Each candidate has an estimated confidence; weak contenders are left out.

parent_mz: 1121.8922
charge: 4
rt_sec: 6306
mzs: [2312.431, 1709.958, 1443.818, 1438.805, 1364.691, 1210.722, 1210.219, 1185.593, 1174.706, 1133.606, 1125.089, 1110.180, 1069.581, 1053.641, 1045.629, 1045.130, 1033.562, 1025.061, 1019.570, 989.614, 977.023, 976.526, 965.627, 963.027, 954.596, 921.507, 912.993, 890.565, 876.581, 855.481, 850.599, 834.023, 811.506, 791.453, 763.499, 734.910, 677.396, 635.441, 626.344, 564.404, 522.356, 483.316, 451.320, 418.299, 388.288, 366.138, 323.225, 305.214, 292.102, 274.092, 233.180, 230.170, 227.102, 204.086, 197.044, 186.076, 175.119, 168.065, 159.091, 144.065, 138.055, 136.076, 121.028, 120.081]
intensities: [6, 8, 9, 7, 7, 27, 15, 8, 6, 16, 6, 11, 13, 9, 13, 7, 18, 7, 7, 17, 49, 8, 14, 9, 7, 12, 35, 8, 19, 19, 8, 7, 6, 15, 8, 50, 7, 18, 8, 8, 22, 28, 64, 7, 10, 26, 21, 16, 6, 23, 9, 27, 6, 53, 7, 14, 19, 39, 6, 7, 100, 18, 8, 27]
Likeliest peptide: [TMTpro]-K[TMTpro]LDGETTDLQDQIAELQAQIDELK[TMTpro]LQLAK[TMTpro] (prob. 0.98)
Molecular formula: C173[13C]28H339N41[15N]8O63
Monoisotopic mass: 4483.5532 Da
Precursor mass error: -3.0 ppm
Intensity explained: 50%
Bonds covered: 18 of 28
Observed mass: 4483.540 Da
Residues the ladder does not order: K1-L2, G4-T7, A18-K24
What each peak is: {"y1": 451.320, "b8^2+": 734.910, "b12^2+": 977.023, "b11^2+": 912.993, "b3^2+": 483.316, "y16^2+ M+1": 1210.722, "y2": 522.356, "b10^2+": 855.481, "y5": 876.581, "y3": 635.441, "b13^2+": 1033.562, "y12^2+": 989.614, "tag ion": 305.214, "b15^2+": 1133.606, "b9^2+": 791.453, "y16^2+": 1210.219, "b3": 965.627, "y13-NH3^2+ M+1": 1045.629, "y14^2+": 1110.180, "y13^2+": 1053.641, "y20-NH3^2+": 1443.818, "b2": 850.599, "y4": 763.499, "b10": 1709.958, "y13-NH3^2+": 1045.130, "b7^2+": 677.396, "b13-NH3^2+": 1025.061, "y15^2+": 1174.706, "b15-NH3^2+": 1125.089}

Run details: Source species: Homo sapiens. Peptides were generated by digestion with trypsin. Tandem mass spectra were obtained on Orbitrap Exploris 480 by means of HCD fragmentation.